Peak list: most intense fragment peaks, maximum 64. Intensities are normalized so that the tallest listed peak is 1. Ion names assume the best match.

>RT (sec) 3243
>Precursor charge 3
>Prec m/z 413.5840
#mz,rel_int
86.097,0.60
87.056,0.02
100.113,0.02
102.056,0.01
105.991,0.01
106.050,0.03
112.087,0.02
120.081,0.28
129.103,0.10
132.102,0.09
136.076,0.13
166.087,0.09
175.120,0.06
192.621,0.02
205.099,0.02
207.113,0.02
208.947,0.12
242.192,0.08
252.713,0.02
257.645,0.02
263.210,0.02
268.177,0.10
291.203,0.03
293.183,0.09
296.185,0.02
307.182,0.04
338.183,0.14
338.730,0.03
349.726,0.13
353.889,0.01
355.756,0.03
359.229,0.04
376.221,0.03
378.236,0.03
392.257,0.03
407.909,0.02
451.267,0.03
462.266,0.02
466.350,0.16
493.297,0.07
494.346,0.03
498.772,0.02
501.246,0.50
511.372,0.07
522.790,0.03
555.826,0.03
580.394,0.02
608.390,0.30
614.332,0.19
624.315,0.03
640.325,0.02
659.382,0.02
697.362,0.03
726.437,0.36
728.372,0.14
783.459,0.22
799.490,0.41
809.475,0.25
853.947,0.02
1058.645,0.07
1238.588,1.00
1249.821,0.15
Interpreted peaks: 338.183 [y2 +RY] | 501.246 [y3 +Y] | 614.332 [y4 +I] | 728.372 [y5 +N] | 555.826 [y8^2 +RIL] | 511.372 [b4] | 268.177 [b2-17] | 494.346 [b4-17] | 608.390 [b5-17] | 407.909 [precursor-17^3] | 86.097 [imm. L/I] | 87.056 [imm. N] | 112.087 [imm. R-17] | 136.076 [imm. Y]
Peptide: KRILNIYRY - almost certain
Modifications: none
Explained intensity: 34%
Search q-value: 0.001
From protein: Ral GTPase-activating protein subunit alpha-1 (RALGAPA1, Q6GYQ0)
Taxon: Homo sapiens
Residues whose order the peaks leave open: R2-L4, R8-Y9

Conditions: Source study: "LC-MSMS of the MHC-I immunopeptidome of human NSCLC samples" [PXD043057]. In terms of species, the sample is from Homo sapiens. The samples were not digested with a protease. The mass spectrometer used for acquisition was orbitrap.